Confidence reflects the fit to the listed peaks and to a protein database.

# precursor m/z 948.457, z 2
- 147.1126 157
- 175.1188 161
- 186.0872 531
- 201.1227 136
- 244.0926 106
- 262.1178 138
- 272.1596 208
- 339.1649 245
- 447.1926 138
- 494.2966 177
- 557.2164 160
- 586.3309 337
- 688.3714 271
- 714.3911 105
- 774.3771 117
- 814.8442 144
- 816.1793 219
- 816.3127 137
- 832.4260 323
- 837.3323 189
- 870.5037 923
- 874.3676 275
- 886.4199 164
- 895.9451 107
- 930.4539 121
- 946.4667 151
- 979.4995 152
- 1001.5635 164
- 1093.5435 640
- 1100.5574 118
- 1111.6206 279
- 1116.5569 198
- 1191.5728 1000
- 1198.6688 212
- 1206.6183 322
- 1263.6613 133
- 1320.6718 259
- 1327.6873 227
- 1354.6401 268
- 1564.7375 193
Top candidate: ANFNENINFSGH(cam)FSLK
How sure: 0.70
Fragment ions: y1 at 147.1126, b2 at 186.0872, b4 at 447.1926, y4 at 494.2966, y5 at 688.3714, y7 at 832.4260, y8 at 979.4995, y9 at 1093.5435, y10 at 1206.6183, y11 at 1320.6718

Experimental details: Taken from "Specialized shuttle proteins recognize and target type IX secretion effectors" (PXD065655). Sample organism: Flavobacterium johnsoniae. Recorded for this sample: strain: CJ1827 (streptomycin-resistant derivative of ATCC 17061); material: cell lysate; medium: Casitone Yeast Extract (CYE); extract: anti-GFP co-immunoprecipitation after DSSO cross-linking. Protease used: trypsin. Instrument for these spectra: Q Exactive Plus. Where isotope peaks gave a fragment's charge, it was converted to its singly charged m/z.